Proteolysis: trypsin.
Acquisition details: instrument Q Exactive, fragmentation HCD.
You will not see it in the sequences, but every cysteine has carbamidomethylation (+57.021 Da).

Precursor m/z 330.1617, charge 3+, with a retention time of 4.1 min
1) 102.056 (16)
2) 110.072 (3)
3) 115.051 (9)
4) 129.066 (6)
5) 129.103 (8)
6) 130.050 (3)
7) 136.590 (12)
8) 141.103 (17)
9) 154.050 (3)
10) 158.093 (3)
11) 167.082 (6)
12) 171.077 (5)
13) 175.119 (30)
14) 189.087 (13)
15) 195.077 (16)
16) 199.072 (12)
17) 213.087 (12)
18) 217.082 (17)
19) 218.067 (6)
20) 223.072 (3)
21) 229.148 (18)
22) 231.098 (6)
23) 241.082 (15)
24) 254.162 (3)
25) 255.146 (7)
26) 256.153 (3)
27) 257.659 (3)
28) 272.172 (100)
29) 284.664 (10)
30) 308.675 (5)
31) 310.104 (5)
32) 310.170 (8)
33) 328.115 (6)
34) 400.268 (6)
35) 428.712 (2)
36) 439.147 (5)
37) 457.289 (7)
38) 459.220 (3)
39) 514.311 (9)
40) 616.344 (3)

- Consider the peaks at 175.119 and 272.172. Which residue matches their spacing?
  It works out to 97.053, which fits proline (P) (residue mass 97.053).

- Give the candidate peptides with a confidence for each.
  EESEK[GG]PR
Conf.: high

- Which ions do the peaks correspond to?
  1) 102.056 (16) a1
2) 110.072 (3) n/a
3) 115.051 (9) n/a
4) 129.066 (6) n/a
5) 129.103 (8) n/a
6) 130.050 (3) n/a
7) 136.590 (12) y2^2+
8) 141.103 (17) n/a
9) 154.050 (3) n/a
10) 158.093 (3) y1-NH3
11) 167.082 (6) n/a
12) 171.077 (5) n/a
13) 175.119 (30) y1
14) 189.087 (13) int ES-CO
15) 195.077 (16) n/a
16) 199.072 (12) int ES-H2O
17) 213.087 (12) n/a
18) 217.082 (17) int ES
19) 218.067 (6) n/a
20) 223.072 (3) n/a
21) 229.148 (18) n/a
22) 231.098 (6) a2
23) 241.082 (15) b2-H2O
24) 254.162 (3) y2-H2O
25) 255.146 (7) y2-NH3
26) 256.153 (3) n/a
27) 257.659 (3) y3^2+
28) 272.172 (100) y2
29) 284.664 (10) n/a
30) 308.675 (5) n/a
31) 310.104 (5) n/a
32) 310.170 (8) n/a
33) 328.115 (6) b3-H2O
34) 400.268 (6) n/a
35) 428.712 (2) n/a
36) 439.147 (5) n/a
37) 457.289 (7) n/a
38) 459.220 (3) int SEK[GG]
39) 514.311 (9) y3
40) 616.344 (3) n/a

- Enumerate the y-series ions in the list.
  y1, y2 and y3.

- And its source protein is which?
  Chromobox protein homolog 1 (CBX1, P83916), residues 105 to 111.

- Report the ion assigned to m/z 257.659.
  You are looking at y3^2+ at m/z 257.659, which corresponds to the last 3 residues (KPR), charge 2+.